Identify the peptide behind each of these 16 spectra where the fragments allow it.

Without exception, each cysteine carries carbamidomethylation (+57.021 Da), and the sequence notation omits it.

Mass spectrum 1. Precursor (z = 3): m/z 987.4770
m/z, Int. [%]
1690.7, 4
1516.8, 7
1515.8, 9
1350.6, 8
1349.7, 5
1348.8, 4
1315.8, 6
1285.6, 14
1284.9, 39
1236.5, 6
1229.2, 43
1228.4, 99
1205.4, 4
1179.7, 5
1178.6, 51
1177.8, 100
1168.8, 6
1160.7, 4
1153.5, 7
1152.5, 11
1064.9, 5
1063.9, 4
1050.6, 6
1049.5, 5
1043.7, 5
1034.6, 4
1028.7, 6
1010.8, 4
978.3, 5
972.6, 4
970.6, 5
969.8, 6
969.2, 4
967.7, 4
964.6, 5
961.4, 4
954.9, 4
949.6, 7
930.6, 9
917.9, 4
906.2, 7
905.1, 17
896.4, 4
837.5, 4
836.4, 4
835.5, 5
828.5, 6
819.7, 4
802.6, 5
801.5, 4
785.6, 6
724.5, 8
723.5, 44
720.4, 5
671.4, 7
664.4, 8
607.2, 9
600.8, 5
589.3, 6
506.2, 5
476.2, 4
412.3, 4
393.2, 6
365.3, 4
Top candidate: DGGYITPMAQDRPLPPVGSGDGN(+0.98)GYISPK
Est. probability: 0.85
Other possibilities: -
Annotation: 1177.8 is y(23)++ or b(24)++, 1228.4 is y(24)++, 723.5 is y(15)++, 1284.9 is y(25)++, 905.1 is b(17)++, 1152.5 is y(12), 1515.8 is b(14), 930.6 is y(27)+++, 607.2 is y(5) or b(6), 664.4 is y(6), 1516.8 is b(14) M+1, 1153.5 is y(12) M+1, 828.5 is y(17)++, 1315.8 is b(26)++, 393.2 is b(4), 835.5 is b(8), 506.2 is b(5), 1348.8 is y(14), 1034.6 is b(10), 476.2 is y(9)++

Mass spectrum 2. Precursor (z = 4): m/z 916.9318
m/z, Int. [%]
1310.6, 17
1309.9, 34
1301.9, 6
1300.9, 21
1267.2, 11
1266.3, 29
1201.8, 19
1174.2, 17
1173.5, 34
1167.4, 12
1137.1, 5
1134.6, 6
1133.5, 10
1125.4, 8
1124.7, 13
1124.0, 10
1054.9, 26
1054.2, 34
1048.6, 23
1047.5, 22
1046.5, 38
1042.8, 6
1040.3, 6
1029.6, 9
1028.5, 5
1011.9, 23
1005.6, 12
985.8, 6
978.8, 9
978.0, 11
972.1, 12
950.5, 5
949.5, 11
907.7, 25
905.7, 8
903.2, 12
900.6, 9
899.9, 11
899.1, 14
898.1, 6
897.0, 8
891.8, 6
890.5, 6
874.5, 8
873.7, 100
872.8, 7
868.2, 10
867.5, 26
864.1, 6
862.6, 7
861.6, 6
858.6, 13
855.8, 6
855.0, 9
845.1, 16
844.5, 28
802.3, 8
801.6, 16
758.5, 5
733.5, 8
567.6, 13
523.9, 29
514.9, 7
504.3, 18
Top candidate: TPELEGPPRQENQHQEVSSEEESPSETQPLFK picked at isotope +1
Est. probability: 0.35
Other possibilities: -
Annotation: 873.7 is b(23)+++, 1046.5 is y(9), 1309.9 is b(23)++, 1054.2 is b(28)+++, 1173.5 is b(31)+++, 523.9 is y(9)++, 1266.3 is b(22)++, 844.5 is y(7)-H2O or b(22)+++, 1047.5 is y(9) M+1, 1201.8 is b(21)++, 504.3 is y(4), 801.6 is b(21)+++, 567.6 is y(10)++, 949.5 is y(8), 978.0 is b(26)+++, 1133.5 is y(10), 733.5 is y(6), 862.6 is y(7), 1134.6 is y(10) M+1, 950.5 is y(8) M+1, 1028.5 is y(9)-H2O, 1137.1 is b(20)++

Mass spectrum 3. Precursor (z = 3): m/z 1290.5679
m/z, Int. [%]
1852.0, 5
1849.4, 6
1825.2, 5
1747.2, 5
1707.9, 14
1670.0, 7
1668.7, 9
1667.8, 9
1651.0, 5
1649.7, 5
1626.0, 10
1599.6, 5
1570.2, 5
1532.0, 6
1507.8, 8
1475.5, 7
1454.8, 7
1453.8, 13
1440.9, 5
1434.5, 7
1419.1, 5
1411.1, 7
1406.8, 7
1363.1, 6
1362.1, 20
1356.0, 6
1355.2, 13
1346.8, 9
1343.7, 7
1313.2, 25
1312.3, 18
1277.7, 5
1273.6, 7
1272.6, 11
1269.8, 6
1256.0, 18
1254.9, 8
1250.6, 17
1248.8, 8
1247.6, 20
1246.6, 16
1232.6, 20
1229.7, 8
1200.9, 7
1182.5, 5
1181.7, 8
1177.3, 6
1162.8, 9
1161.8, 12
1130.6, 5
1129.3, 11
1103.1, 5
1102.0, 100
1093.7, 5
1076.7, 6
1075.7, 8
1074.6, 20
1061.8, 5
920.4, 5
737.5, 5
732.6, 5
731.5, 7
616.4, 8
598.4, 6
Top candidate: unassigned

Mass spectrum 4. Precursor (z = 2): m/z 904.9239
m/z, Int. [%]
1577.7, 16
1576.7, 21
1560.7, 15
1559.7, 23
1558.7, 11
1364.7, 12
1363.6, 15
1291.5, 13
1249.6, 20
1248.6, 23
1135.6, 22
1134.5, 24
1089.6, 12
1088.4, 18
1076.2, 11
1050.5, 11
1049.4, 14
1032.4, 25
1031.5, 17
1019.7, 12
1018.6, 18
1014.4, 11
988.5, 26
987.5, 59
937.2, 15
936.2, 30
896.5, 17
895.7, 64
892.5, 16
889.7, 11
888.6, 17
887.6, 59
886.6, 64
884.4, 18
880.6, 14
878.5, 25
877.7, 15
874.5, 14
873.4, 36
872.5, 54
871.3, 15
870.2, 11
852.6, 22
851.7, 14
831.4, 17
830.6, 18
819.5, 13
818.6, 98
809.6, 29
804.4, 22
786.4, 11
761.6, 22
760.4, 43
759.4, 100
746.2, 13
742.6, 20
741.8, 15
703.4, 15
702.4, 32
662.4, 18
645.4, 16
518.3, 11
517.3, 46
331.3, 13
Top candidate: TANGTDNFDLGGQWVGR picked at isotope +1
Est. probability: 0.99
Other possibilities: -
Annotation: 759.4 is y(7), 818.6 is y(15)++, 895.7 is prec-H2O++, 987.5 is y(9), 872.5 is y(8), 517.3 is y(4), 760.4 is y(7) M+1, 873.4 is y(8) M+1, 702.4 is y(6), 988.5 is y(9) M+1, 1032.4 is b(10)-NH3, 1134.5 is y(10), 1248.6 is y(11), 1559.7 is b(15)-NH3, 804.4 is b(8)-NH3, 1576.7 is b(15), 1249.6 is y(11) M+1, 1088.4 is b(11)-H2O, 1031.5 is b(10)-H2O, 645.4 is y(5), 1577.7 is b(15) M+1, 1560.7 is b(15)-NH3 M+1, 1363.6 is y(12), 703.4 is y(6) M+1, 1049.4 is b(10), 1291.5 is b(13), 331.3 is y(3), 1089.6 is b(11)-H2O M+1, 1364.7 is y(12) M+1, 518.3 is y(4) M+1, 1558.7 is b(15)-H2O, 1050.5 is b(10) M+1

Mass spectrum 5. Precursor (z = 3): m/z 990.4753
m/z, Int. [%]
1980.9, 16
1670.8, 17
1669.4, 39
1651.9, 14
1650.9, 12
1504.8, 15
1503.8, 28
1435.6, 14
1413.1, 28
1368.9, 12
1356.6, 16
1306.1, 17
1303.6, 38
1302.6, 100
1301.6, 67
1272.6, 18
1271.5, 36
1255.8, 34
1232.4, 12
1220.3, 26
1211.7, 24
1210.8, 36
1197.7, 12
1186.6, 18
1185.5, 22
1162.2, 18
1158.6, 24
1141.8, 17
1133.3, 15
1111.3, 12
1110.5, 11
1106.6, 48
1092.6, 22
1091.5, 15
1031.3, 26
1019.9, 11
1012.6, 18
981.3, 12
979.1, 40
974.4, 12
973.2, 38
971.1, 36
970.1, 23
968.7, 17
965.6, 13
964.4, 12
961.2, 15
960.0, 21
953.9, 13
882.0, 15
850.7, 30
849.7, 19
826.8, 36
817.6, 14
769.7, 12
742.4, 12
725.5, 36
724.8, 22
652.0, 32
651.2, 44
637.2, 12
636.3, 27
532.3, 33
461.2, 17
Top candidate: IMNELSAN(+0.98)GVQIYSFPIDDETVAEANK
Est. probability: 0.70
Other possibilities: IMN(+0.98)ELSANGVQIYSFPIDDETVAEANK 0.05
Annotation, assuming the first: 1301.6 is y(12), 651.2 is y(12)++, 1210.8 is b(22)-H2O++, 1271.5 is b(12), 532.3 is y(5), 636.3 is b(12)++, 1158.6 is b(11), 1185.5 is y(22)++, 724.8 is y(13)++, 849.7 is y(15)++, 1012.6 is b(10)-H2O, 1272.6 is b(12) M+1, 461.2 is y(4), 1141.8 is y(21)++, 1306.1 is y(24)++, 1091.5 is y(10), 742.4 is b(7)-NH3, 1110.5 is b(20)-H2O++, 1019.9 is y(18)++

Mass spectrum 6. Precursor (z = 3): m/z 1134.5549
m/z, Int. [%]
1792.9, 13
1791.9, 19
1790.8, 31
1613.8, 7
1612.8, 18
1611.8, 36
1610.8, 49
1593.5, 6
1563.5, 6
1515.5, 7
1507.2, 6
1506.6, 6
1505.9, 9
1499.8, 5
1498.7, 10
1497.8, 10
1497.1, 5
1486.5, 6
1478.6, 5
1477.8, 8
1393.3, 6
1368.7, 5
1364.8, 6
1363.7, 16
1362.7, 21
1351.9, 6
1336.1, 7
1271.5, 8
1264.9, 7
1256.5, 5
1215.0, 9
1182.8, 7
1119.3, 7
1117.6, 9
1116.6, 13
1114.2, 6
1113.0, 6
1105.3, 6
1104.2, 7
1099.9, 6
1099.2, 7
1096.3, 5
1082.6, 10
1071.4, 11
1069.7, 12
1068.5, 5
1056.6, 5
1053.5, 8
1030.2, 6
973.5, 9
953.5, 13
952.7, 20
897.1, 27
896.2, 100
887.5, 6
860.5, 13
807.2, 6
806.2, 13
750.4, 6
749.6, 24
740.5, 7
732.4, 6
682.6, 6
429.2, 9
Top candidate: YAQNNLHIVDSLEIPTDDPEYIQDLIDTR picked at isotope +1
Est. probability: 0.65
Other possibilities: YAQNN(+0.98)LHIVDSLEIPTDDPEYIQDLIDTR 0.05; YAQN(+0.98)NLHIVDSLEIPTDDPEYIQDLIDTR 0.05
Annotation, assuming the first: 896.2 is y(15)++, 1610.8 is b(14), 1611.8 is b(14) M+1, 1790.8 is y(15), 749.6 is b(13)++, 1362.7 is y(11), 952.7 is y(16)++, 1791.9 is y(15) M+1, 1363.7 is y(11) M+1, 806.2 is b(14)++, 860.5 is y(7), 1497.8 is b(13), 1498.7 is b(13) M+1, 973.5 is y(8), 1215.0 is b(21)++ or y(21)-H2O++, 1505.9 is b(26)++, 1053.5 is b(9), 1477.8 is y(12), 732.4 is y(6), 1563.5 is b(27)++, 1368.7 is b(12), 1478.6 is y(12) M+1, 1068.5 is b(19)++

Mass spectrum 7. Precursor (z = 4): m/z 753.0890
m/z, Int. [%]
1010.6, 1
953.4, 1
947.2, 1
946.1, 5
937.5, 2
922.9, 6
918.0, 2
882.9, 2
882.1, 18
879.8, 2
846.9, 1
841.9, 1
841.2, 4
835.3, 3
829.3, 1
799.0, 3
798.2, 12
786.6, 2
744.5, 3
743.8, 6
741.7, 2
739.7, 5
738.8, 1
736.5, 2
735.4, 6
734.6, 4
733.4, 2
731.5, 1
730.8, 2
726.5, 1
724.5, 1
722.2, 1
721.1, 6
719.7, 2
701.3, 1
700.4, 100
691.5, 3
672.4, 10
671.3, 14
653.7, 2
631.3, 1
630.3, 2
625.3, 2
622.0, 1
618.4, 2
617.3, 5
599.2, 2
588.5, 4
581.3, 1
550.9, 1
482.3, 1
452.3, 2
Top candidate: EQTEEPSSTEQPAESQEETTEEKKEK picked at isotope +1
Est. probability: 0.90
Other possibilities: -
Annotation: 882.1 is y(15)++, 798.2 is y(13)++ or y(21)+++, 946.1 is y(16)++, 617.3 is b(5), 733.4 is y(12)++, 618.4 is b(5) M+1

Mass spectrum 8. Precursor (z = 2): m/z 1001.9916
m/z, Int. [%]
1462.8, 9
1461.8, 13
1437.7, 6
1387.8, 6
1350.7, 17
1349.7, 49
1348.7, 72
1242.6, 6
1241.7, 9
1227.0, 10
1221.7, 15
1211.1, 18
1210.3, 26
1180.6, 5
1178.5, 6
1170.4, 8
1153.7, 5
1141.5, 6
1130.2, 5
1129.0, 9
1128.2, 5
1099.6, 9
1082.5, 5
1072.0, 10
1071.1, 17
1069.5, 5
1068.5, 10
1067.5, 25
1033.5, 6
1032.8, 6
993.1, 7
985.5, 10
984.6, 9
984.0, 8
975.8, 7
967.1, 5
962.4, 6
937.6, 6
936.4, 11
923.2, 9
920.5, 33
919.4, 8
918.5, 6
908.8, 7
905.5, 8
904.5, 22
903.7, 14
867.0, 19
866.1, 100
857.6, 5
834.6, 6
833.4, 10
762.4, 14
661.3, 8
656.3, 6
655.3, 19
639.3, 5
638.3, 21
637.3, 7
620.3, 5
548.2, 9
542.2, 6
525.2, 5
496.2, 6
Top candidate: TGNPGDLPALYAATINDN(+0.98)GK
Est. probability: 0.80
Other possibilities: TGNPGDLPALYAATIN(+0.98)DNGK 0.15
Annotation, assuming the first: 866.1 is y(17)++, 1348.7 is y(13), 1349.7 is y(13) M+1, 1067.5 is y(10), 904.5 is y(9), 638.3 is b(7)-NH3, 655.3 is b(7), 762.4 is y(7), 1461.8 is y(14), 936.4 is b(10), 1068.5 is y(10) M+1, 833.4 is y(8), 548.2 is y(5), 1099.6 is b(11), 1241.7 is b(13), 923.2 is y(18)++, 1462.8 is y(14) M+1, 919.4 is b(10)-NH3, 905.5 is y(9) M+1, 661.3 is y(6), 637.3 is b(7)-H2O, 993.1 is prec-H2O++, 937.6 is b(10) M+1, 1437.7 is b(15)-H2O, 542.2 is b(6), 656.3 is b(7) M+1, 918.5 is b(10)-H2O, 1242.6 is b(13) M+1, 1153.7 is b(12)-NH3, 639.3 is b(7)-NH3 M+1, 525.2 is b(6)-NH3, 1180.6 is y(11), 1082.5 is b(11)-NH3

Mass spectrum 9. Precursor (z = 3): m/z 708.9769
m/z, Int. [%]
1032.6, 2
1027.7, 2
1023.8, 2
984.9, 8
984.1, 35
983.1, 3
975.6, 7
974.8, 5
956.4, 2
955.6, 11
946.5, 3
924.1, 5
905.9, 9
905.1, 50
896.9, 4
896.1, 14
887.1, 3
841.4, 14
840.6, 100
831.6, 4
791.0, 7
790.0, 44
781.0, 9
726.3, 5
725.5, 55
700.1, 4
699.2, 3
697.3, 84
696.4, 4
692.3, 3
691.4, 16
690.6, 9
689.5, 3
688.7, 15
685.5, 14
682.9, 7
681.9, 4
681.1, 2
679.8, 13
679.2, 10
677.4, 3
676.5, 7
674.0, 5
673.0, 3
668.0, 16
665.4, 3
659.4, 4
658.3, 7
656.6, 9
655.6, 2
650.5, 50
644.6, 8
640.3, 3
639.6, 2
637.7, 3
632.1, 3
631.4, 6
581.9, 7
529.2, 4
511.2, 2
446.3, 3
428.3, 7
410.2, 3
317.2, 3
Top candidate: ASGTETEN(+0.98)GDATAGENKTENK
Est. probability: 0.95
Other possibilities: -
Annotation: 840.6 is y(16)++, 697.3 is b(15)++, 725.5 is y(14)++, 905.1 is y(17)++, 790.0 is y(15)++, 984.1 is y(19)++, 668.0 is y(13)++, 685.5 is y(20)+++, 896.1 is y(17)-H2O++, 955.6 is y(18)++, 656.6 is y(19)+++, 781.0 is y(15)-H2O++, 581.9 is y(11)++, 658.3 is b(7)-H2O, 529.2 is b(6)-H2O, 659.4 is b(7)-H2O M+1, 446.3 is b(5), 317.2 is b(4), 639.6 is y(12)++

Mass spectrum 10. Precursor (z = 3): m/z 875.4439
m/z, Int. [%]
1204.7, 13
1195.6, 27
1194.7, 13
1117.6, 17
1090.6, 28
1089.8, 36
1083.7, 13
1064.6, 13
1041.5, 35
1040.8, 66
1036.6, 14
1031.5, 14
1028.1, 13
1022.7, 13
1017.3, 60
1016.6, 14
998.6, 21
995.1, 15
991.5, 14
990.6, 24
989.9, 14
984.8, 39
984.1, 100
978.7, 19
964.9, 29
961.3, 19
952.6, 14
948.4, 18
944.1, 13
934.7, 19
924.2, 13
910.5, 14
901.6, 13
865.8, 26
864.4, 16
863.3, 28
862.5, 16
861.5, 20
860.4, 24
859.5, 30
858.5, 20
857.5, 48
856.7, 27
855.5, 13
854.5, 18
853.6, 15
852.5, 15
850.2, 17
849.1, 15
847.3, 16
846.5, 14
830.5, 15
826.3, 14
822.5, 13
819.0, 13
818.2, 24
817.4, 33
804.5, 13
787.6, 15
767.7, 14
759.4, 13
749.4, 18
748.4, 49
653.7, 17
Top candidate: EVM(+15.99)FLGEIEEILDVIEPTQFQK picked at isotope +1
Est. probability: 0.50
Other possibilities: VM(+15.99)AVWEDLEDALFVIEPEVLYK 0.15; IKDYDIISSDDVIGETTIDLENR 0.05
Annotation, assuming the first: 748.4 is y(6), 1089.8 is y(9), 817.4 is b(14)++, 1090.6 is y(9) M+1, 990.6 is y(8), 749.4 is y(6) M+1, 991.5 is y(8) M+1, 1204.7 is y(10), 1064.6 is b(9), 901.6 is y(15)++, 822.5 is b(7)

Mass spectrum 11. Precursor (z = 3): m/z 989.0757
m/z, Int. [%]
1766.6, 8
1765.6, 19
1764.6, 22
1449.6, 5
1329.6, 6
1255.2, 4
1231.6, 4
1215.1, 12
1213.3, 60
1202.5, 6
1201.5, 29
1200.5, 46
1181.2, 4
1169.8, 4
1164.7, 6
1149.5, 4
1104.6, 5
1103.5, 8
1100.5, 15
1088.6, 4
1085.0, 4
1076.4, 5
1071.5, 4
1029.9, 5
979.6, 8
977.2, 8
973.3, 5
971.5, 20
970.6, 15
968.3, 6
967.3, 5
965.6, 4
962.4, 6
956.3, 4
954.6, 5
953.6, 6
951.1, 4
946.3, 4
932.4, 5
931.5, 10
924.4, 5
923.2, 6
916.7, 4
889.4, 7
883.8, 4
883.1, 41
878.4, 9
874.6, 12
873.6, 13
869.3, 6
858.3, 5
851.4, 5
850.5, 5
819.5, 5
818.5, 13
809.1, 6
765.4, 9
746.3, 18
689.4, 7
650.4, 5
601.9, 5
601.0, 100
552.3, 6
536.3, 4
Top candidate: KPDDWDDEM(+15.99)DGEWEPPQIDNPEYK picked at isotope +1
Est. probability: 0.90
Other possibilities: -
Annotation: 601.0 is y(10)++, 1200.5 is y(10), 883.1 is b(14)++, 1201.5 is y(10) M+1, 1764.6 is b(14), 1765.6 is b(14) M+1, 1100.5 is b(18)++, 818.5 is b(13)++, 1215.1 is b(20)++, 931.5 is b(15)++, 878.4 is y(7), 765.4 is y(6), 979.6 is b(16)++, 1103.5 is y(9), 552.3 is y(9)++, 1329.6 is y(11), 650.4 is y(5), 1449.6 is b(12), 536.3 is y(4)

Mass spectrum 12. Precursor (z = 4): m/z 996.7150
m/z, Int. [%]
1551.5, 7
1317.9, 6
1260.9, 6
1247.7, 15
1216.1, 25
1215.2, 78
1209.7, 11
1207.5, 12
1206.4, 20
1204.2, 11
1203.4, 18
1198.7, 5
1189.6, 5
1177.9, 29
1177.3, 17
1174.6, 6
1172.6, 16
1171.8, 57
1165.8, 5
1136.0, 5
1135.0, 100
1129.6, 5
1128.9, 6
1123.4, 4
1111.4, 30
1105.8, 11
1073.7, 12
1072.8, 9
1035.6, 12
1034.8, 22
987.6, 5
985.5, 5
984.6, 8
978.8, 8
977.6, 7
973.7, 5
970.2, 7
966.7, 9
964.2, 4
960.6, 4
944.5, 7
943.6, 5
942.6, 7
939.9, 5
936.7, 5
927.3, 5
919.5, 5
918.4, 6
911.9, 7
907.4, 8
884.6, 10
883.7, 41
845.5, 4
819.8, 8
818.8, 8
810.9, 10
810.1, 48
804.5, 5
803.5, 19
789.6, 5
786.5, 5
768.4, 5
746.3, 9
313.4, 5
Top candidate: LGGILQANDGNCHLDSN(+0.98)GMYTDSSNKDYPSLSQIAVK
Est. probability: 0.70
Other possibilities: LGGILQAN(+0.98)DGNCHLDSNGMYTDSSNKDYPSLSQIAVK 0.10; LGGILQ(+0.98)ANDGNCHLDSNGMYTDSSNKDYPSLSQIAVK 0.05
Annotation, assuming the first: 1135.0 is y(31)+++, 1215.2 is y(33)+++, 1171.8 is y(32)-H2O+++, 1111.4 is y(30)+++, 1177.9 is y(32)+++, 1034.8 is y(28)+++, 1203.4 is y(22)++, 1105.8 is y(10), 942.6 is y(9), 1317.9 is y(24)++, 1174.6 is b(22)++, 943.6 is y(9) M+1, 845.5 is y(8)

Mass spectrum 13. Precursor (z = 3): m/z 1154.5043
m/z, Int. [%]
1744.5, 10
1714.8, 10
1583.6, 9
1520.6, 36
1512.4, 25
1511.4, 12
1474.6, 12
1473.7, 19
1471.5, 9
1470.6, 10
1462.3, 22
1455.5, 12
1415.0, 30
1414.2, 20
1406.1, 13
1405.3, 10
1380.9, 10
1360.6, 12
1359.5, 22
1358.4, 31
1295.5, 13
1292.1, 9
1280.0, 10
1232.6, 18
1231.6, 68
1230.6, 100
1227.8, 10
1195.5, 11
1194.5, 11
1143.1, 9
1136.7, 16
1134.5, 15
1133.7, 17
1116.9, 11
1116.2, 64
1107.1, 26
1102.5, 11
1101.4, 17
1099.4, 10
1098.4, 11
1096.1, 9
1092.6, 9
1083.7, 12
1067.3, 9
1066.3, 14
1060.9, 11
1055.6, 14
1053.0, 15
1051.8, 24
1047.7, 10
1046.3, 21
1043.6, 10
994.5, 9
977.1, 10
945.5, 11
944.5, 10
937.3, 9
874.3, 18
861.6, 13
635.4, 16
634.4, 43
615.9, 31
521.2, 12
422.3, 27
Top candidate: NKDTQDSNYQTCQMCLDQPSGQNILVCSR picked at isotope +1
Est. probability: 0.60
Other possibilities: NKDTQDSNYQTCQMCLDQ(+0.98)PSGQNILVCSR 0.25
Annotation, assuming the first: 1230.6 is y(11), 1231.6 is y(11) M+1, 1116.2 is b(18)++, 634.4 is y(5), 1520.6 is b(26)++, 1358.4 is y(12), 615.9 is y(11)++, 422.3 is y(3), 1107.1 is b(18)-H2O++, 1051.8 is b(17)++, 1359.5 is y(12) M+1, 1046.3 is y(9), 1414.2 is b(24)++, 1473.7 is y(13), 874.3 is y(15)++, 1133.7 is y(10), 635.4 is y(5) M+1, 1066.3 is b(9), 1295.5 is b(11), 861.6 is y(7), 1083.7 is y(18)++, 1455.5 is b(12), 521.2 is y(4), 1474.6 is y(13) M+1, 1194.5 is b(10), 1405.3 is b(24)-H2O++, 1714.8 is b(14), 1470.6 is b(25)++, 1280.0 is y(21)++, 1583.6 is b(13), 994.5 is b(16)++ or y(17)-H2O++, 1067.3 is b(9) M+1

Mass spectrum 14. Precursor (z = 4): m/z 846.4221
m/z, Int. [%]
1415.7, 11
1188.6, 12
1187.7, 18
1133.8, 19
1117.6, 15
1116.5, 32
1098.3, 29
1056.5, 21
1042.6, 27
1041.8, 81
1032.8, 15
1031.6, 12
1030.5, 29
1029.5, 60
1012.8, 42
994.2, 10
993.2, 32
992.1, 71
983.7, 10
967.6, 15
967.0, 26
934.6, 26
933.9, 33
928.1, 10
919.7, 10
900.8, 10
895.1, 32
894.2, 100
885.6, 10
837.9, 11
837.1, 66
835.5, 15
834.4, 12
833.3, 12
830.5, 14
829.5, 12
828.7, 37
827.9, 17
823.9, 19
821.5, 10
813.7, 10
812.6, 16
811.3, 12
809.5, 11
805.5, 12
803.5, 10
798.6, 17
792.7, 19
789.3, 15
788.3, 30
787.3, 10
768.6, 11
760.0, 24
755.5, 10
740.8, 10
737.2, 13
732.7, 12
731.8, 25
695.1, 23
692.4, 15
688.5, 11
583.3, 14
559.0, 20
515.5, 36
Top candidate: TNMHVVEFSEERNNVPVVLASPEDGKVQEK picked at isotope +1
Est. probability: 0.55
Other possibilities: TNMHVVEFSEERNN(+0.98)VPVVLASPEDGKVQEK 0.15; TNMHVVEFSEERN(+0.98)NVPVVLASPEDGKVQEK 0.10
Annotation, assuming the first: 894.2 is b(15)++, 1041.8 is b(18)++, 992.1 is b(17)++, 1029.5 is y(9), 1012.8 is y(27)+++, 515.5 is y(9)++, 1116.5 is y(10), 1098.3 is b(19)++, 1030.5 is y(9) M+1, 1056.5 is y(28)+++, 1133.8 is b(20)++, 1187.7 is y(11), 798.6 is y(15)++, 1117.6 is y(10) M+1, 583.3 is b(5), 811.3 is b(7), 1188.6 is y(11) M+1, 688.5 is y(6), 787.3 is b(13)++, 803.5 is y(7)

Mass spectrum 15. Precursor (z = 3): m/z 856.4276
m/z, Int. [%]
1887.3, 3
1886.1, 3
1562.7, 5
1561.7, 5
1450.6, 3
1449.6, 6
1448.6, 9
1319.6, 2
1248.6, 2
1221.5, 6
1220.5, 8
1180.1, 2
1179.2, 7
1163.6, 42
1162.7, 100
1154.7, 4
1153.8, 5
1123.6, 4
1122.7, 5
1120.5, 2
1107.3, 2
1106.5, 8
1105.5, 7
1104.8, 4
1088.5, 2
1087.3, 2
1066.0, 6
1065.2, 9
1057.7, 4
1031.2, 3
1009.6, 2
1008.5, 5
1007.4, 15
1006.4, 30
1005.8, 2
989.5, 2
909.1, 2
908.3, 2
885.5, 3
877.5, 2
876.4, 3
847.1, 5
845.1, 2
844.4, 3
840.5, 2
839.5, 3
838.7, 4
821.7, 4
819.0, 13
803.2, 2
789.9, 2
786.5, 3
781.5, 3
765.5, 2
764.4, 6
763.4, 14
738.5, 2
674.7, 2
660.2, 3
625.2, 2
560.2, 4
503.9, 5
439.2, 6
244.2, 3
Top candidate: LPLN(+0.98)GELFGYDVEIPDGHQIDPK
Est. probability: 0.98
Other possibilities: -
Annotation: 1162.7 is b(21)++, 1006.4 is y(9), 1007.4 is y(9) M+1, 819.0 is y(22)+++, 1448.6 is b(13), 1065.2 is y(19)++, 1220.5 is b(11), 1179.2 is y(21)++, 1105.5 is b(10), 1449.6 is b(13) M+1, 439.2 is b(4), 1221.5 is b(11) M+1, 1562.7 is b(14) M+1, 1561.7 is b(14), 503.9 is y(9)++, 1122.7 is y(20)++, 660.2 is b(12)++, 885.5 is b(8), 244.2 is y(2), 781.5 is b(14)++, 989.5 is y(9)-NH3, 1088.5 is b(10)-NH3, 1248.6 is y(11), 1319.6 is b(12), 625.2 is b(6)

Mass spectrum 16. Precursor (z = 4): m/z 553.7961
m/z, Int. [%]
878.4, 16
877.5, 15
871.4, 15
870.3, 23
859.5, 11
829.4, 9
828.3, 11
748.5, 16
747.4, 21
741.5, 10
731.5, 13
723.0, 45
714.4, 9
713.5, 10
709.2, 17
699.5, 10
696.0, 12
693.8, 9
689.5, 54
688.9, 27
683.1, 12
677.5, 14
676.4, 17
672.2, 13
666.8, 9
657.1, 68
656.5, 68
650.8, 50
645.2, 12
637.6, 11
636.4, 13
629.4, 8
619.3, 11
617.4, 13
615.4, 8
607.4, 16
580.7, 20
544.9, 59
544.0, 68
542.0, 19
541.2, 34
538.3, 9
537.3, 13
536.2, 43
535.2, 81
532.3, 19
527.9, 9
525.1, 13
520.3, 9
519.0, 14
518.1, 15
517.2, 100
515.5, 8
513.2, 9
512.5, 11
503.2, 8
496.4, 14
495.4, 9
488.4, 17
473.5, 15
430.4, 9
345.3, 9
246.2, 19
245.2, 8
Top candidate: FPTQVSHQESLVQKVEEVK
Est. probability: 0.40
Other possibilities: -
Annotation: 656.5 is b(17)+++, 657.1 is y(17)+++, 689.5 is b(18)+++ or y(18)+++, 246.2 is y(2), 731.5 is y(6), 859.5 is y(7), 741.5 is b(13)++, 245.2 is b(2)

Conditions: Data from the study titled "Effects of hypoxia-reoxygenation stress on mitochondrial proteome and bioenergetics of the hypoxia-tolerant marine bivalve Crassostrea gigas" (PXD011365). Biological source: Magallana gigas. The digestion used trypsin. Fragment tolerance: 0.5 m/z.